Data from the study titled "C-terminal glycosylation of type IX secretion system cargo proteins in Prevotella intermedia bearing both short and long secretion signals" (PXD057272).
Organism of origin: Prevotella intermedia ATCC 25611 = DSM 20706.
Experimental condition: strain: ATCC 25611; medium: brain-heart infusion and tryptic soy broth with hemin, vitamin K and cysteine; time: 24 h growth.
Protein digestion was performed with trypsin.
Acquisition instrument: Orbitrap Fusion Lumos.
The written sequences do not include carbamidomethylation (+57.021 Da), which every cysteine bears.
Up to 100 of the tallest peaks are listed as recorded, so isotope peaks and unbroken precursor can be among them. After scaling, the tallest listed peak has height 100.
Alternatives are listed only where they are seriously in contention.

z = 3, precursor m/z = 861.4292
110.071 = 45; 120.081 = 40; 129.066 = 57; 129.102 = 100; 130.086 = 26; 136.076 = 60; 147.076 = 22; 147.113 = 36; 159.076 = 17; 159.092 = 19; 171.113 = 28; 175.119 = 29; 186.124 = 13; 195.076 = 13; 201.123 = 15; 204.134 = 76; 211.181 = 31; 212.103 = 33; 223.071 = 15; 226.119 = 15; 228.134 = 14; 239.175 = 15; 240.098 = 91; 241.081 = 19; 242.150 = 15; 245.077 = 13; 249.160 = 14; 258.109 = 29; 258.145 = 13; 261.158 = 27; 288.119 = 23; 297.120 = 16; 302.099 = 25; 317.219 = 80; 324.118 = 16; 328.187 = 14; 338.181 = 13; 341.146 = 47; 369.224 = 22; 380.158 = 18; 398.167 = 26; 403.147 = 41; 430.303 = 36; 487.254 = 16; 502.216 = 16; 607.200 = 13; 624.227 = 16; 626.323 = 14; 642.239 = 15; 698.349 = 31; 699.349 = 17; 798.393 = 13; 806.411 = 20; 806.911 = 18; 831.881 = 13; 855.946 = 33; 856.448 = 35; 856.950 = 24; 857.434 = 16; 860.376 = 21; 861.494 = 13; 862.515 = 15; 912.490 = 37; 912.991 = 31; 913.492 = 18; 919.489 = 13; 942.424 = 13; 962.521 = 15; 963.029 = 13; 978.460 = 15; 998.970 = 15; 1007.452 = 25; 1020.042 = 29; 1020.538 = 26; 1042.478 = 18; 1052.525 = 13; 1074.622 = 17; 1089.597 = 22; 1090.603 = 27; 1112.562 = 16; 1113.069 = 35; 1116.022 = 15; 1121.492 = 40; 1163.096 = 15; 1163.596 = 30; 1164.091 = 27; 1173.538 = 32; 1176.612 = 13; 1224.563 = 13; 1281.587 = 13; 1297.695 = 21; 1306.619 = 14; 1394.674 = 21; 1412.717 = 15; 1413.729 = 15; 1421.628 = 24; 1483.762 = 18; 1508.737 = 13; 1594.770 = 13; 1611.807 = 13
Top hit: EQTGEDVIVQADHAGLECSIILGK
Estimated confidence: firm
Next best: none close
Formula: C109H180N30O40S; Monoisotopic mass: 2581.2694 Da; Error: -1.4 ppm
Peak labels: y1 at 147.113; y2 at 204.134; y3 at 317.219; y4 at 430.303; y8 at 919.489; y10 at 1089.597; y12 at 1297.695; y13 at 1412.717; y14 at 1483.762; y15 at 1611.807; y15++ at 806.411; y16++ at 855.946; y17++ at 912.490; y21++ at 1112.562; y22++ at 1163.096; b2 at 258.109; y1-H2O at 129.102; y1-NH3 at 130.086; y2-H2O at 186.124; y13-NH3++ at 698.349; b2-H2O at 240.098; b2-NH3 at 241.081; b3-H2O at 341.146; b4-H2O at 398.167; b6-H2O at 642.239; AGL internal at 242.150; TGE internal at 288.119; GED internal at 302.099; DVI internal at 328.187; TGED internal at 403.147; Imm-H at 110.071; y15++ isotope at 806.911; y16++ isotope at 856.448; y16++ 2nd isotope at 856.950; y17++ isotope at 912.991; y17++ 2nd isotope at 913.492; y10 isotope at 1090.603; y21++ isotope at 1113.069; y22++ isotope at 1163.596; y22++ 2nd isotope at 1164.091; y13 isotope at 1413.729